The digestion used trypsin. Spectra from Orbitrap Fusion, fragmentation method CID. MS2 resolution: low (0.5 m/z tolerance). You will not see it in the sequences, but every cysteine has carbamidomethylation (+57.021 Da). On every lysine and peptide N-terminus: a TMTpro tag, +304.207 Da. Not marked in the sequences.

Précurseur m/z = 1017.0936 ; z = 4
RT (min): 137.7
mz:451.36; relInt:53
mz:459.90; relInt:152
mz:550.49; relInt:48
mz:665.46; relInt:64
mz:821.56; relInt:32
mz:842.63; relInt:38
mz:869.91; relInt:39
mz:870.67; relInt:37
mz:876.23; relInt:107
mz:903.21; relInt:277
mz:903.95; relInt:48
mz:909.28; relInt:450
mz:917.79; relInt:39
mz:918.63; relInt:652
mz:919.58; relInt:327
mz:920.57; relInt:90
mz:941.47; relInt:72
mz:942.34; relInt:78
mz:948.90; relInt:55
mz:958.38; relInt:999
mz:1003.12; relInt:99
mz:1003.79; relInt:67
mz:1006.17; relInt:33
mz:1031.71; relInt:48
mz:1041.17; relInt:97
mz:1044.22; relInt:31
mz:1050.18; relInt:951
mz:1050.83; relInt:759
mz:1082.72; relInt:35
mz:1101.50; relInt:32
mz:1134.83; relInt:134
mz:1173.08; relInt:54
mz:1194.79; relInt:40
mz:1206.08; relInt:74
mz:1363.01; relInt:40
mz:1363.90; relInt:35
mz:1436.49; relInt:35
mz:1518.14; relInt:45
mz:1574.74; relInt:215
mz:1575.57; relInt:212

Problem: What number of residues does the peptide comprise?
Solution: Residues: 26.

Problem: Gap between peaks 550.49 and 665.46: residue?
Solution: The step is 114.97; aspartate (D) has residue mass 115.03 and matches it.

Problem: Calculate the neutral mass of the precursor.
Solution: By the relation M = (m/z − 1.00728) × 4, M is 4064.345 Da.

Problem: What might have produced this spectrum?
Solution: KVPSSLQTKPSDLETTVFYIPGVDVK
Chance of being right: 99%

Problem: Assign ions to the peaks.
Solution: b18^3+ (958.38), b20^3+ (1050.18), y6 (918.63), b17^3+ (909.28), y6 13C (919.58), b17-H2O^3+ or b17-NH3^3+ (903.21), b20^2+ (1574.74), y6^2+ (459.90), b16^3+ (876.23), b4-NH3 (1003.79), y3 (665.46), y1 (451.36), y7 (1031.71), y2 (550.49), b19^2+ (1518.14), y8 (1194.79), b17^2+ (1363.01), b18^2+ (1436.49), y5 (821.56), y16^2+ (1044.22)

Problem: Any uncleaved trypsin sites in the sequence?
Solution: 1 in total, after K1.